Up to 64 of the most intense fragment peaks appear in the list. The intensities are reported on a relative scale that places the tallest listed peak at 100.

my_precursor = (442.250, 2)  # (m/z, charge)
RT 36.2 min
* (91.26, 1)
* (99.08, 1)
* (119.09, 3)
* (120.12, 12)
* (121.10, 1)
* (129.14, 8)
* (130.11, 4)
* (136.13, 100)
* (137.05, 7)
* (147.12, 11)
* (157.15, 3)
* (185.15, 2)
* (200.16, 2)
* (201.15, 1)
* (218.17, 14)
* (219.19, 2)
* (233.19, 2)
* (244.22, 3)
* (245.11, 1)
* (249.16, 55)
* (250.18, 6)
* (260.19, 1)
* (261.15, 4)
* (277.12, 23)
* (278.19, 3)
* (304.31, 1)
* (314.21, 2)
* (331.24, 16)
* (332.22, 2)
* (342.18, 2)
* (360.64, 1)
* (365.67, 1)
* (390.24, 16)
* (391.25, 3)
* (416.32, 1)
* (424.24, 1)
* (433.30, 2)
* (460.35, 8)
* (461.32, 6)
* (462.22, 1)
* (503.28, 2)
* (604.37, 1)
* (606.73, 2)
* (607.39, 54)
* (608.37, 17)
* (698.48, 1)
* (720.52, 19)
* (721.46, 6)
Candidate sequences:
#1 YLFELAK, probability 99%
Mods: none | Theoretical neutral mass: 882.4851 Da | Cleavages seen: 6 of 6 | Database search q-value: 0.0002 | Source protein: Translation initiation factor IF-3 (infC, B8I0U0) | Location: 60-66 | Neutral mass: 882.485 Da | Order not fixed by the main ion series: none
Peaks accounted for: 120.12 -> imm(F); 129.14 -> y1-H2O; 147.12 -> y1; 200.16 -> y2-H2O; 218.17 -> y2; 249.16 -> a2; 277.12 -> b2; 331.24 -> y3; 433.30 -> precursor-H2O++; 460.35 -> y4; 607.39 -> y5; 608.37 -> y5 isotope; 720.52 -> y6; 721.46 -> y6 isotope

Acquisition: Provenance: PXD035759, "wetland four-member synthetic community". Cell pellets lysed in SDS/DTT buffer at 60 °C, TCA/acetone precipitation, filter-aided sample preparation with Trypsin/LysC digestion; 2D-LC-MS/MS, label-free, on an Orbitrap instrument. Sample conditions: organism: Ruminiclostridium cellulolyticum + Desulfovibrio vulgaris + Methanospirillum hungatei + Methanosaeta concilii; strain: H10 + Hildenborough + JF-1 + GP6; material: cells (quad-culture cell pellet); medium: modified VM medium with 10 g/L cellulose. Enzyme: trypsin. Fragmentation was carried out by HCD, with LTQ Orbitrap Elite as the instrument. Fragments were measured at unit resolution, so match them within 0.5 m/z.